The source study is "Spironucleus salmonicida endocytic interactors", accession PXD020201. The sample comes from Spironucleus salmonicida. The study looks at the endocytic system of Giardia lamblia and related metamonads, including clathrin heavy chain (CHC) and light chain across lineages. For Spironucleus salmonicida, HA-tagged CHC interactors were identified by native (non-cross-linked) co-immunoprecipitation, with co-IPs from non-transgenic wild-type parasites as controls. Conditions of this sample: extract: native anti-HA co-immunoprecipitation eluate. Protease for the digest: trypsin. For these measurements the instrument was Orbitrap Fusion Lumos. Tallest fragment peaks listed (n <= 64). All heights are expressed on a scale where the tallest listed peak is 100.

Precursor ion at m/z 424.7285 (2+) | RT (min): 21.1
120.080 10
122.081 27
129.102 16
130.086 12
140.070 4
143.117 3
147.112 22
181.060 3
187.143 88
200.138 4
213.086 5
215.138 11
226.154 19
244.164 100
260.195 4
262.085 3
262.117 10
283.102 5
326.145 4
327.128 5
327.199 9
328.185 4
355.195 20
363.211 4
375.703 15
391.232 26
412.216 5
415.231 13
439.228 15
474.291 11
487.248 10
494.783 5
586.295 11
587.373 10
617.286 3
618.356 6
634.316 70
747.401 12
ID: TLFNEPK, near certain, 99%
Modifications: none
Molecular formula: C39H61N9O12
Calculated mass: 847.4440 Da
Intensity explained: 67%
Cleavages seen: 5 of 6
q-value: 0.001
From protein: Uncharacterized protein (SS50377_18349, V6LC45)
Position in protein: 227-233
Taxon: Spironucleus salmonicida
Neutral mass: 847.442 Da
Matched peaks:
120.080 10 imm(F)
122.081 27 ?
129.102 16 y1-H2O
130.086 12 y1-NH3
140.070 4 ?
143.117 3 ?
147.112 22 y1
181.060 3 ?
187.143 88 a2
200.138 4 ?
213.086 5 ?
215.138 11 b2
226.154 19 y2-H2O
244.164 100 y2
260.195 4 ?
262.085 3 ?
262.117 10 int(FN)
283.102 5 ?
326.145 4 ?
327.128 5 ?
327.199 9 ?
328.185 4 ?
355.195 20 y3-H2O
363.211 4 ?
375.703 15 ?
391.232 26 ?
412.216 5 ?
415.231 13 ?
439.228 15 ?
474.291 11 ?
487.248 10 y4
494.783 5 ?
586.295 11 ?
587.373 10 ?
617.286 3 y5-NH3
618.356 6 ?
634.316 70 y5
747.401 12 y6